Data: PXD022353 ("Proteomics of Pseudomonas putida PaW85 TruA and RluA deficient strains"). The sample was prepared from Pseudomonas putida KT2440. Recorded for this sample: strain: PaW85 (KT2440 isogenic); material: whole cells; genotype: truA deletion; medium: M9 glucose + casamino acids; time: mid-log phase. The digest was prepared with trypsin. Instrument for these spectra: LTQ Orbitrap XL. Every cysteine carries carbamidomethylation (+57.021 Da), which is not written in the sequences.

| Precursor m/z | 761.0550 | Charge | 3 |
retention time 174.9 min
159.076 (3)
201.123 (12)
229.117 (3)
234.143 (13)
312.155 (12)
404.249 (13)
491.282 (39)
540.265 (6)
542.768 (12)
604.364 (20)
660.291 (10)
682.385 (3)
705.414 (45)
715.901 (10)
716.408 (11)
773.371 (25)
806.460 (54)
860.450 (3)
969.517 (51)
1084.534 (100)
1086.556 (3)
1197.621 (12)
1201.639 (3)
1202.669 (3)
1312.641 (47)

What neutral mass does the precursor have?
Taking the proton mass 1.00728 off the m/z and then multiplying by 3 gives 2280.143 Da.

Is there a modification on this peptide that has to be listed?
No modification to report.

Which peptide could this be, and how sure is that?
{"ASEDTRLPVDIDYTTISGLSK": 0.99}

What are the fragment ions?
b10	1084.534
y8	806.460
b9	969.517
b12	1312.641
y7	705.414
y5	491.282
b7	773.371
y6	604.364
y4	404.249
y2	234.143
PVD internal	312.155
b11	1197.621
b10++	542.768
IS internal	201.123
b6	660.291
PVDID internal	540.265
b2	159.076
DI internal	229.117

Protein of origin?
tRNA uridine 5-carboxymethylaminomethyl modification enzyme MnmG (mnmG, Q88RW8), residues 563 to 583.

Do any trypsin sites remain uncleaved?
The count is 1, after R6.

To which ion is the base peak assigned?
m/z 1084.534 corresponds to b10, i.e. the first 10 residues (ASEDTRLPVD), charge 1+.